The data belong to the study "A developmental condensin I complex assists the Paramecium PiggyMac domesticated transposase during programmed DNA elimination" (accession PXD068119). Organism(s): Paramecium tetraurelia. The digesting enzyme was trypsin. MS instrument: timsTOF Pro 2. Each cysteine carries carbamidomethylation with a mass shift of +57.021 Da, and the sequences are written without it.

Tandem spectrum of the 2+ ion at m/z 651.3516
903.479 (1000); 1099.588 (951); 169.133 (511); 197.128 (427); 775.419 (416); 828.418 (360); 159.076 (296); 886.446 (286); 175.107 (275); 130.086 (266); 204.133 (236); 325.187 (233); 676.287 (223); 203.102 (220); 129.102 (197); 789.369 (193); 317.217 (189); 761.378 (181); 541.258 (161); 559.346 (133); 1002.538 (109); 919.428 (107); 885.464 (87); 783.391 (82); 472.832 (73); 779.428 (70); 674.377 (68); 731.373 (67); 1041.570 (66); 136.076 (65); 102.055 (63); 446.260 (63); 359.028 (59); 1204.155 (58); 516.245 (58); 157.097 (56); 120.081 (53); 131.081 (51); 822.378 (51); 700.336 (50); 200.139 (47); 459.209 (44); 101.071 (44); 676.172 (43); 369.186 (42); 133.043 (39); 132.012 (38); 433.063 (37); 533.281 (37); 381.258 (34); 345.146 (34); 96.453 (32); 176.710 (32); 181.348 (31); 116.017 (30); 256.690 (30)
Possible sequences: unidentified
Precursor neutral mass: 1300.689 Da